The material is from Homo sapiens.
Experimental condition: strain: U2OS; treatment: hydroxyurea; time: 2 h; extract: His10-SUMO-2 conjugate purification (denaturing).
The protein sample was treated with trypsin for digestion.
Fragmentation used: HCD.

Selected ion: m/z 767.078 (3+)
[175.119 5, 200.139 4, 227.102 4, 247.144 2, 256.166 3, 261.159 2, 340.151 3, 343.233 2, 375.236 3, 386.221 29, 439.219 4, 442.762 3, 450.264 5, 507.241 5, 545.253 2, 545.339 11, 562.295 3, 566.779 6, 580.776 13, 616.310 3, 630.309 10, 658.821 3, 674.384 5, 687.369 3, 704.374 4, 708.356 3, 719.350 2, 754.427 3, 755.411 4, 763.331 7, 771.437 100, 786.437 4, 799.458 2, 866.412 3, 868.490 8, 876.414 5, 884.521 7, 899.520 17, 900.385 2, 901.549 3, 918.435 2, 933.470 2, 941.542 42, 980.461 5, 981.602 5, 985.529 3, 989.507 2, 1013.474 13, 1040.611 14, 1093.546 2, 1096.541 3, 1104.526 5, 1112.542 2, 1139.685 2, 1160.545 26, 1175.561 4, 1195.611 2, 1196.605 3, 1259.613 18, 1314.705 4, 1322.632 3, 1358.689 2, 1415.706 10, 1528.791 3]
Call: FLM[+15.9949]HPEELFVVGLPEGISLR
Certainty: near certain, 99%
Elemental formula: C107H167N25O29S
Bonds covered: 13 of 19
From protein: General transcription factor II-I repeat domain-containing protein 1 (GTF2IRD1, Q9UHL9)
Location: 594-613
Observed mass: 2298.212 Da
Order not fixed by the main ion series: F1-L2, M3-H4, P5-E7, G16-I17, S18-L19
Interpreted peaks:
[175.119 5 <y1>, 200.139 4 <unknown>, 227.102 4 <int(PE)>, 247.144 2 <int(FV)>, 256.166 3 <int(VVG)>, 261.159 2 <b2>, 340.151 3 <unknown>, 343.233 2 <unknown>, 375.236 3 <y3>, 386.221 29 <y7++>, 439.219 4 <unknown>, 442.762 3 <y8++>, 450.264 5 <unknown>, 507.241 5 <b8++>, 545.253 2 <b4>, 545.339 11 <y5>, 562.295 3 <unknown>, 566.779 6 <unknown>, 580.776 13 <b9++>, 616.310 3 <unknown>, 630.309 10 <b10++>, 658.821 3 <unknown>, 674.384 5 <y6>, 687.369 3 <unknown>, 704.374 4 <unknown>, 708.356 3 <b12++>, 719.350 2 <unknown>, 754.427 3 <unknown>, 755.411 4 <unknown>, 763.331 7 <unknown>, 771.437 100 <y7>, 786.437 4 <unknown>, 799.458 2 <unknown>, 866.412 3 <unknown>, 868.490 8 <unknown>, 876.414 5 <unknown>, 884.521 7 <y8>, 899.520 17 <unknown>, 900.385 2 <b7>, 901.549 3 <unknown>, 918.435 2 <unknown>, 933.470 2 <unknown>, 941.542 42 <y9>, 980.461 5 <unknown>, 981.602 5 <unknown>, 985.529 3 <unknown>, 989.507 2 <unknown>, 1013.474 13 <b8>, 1040.611 14 <y10>, 1093.546 2 <unknown>, 1096.541 3 <b9-CH4SO>, 1104.526 5 <unknown>, 1112.542 2 <unknown>, 1139.685 2 <y11>, 1160.545 26 <b9>, 1175.561 4 <unknown>, 1195.611 2 <b10-CH4SO>, 1196.605 3 <b10-CH4SO isotope>, 1259.613 18 <b10>, 1314.705 4 <unknown>, 1322.632 3 <unknown>, 1358.689 2 <b11>, 1415.706 10 <b12>, 1528.791 3 <b13>]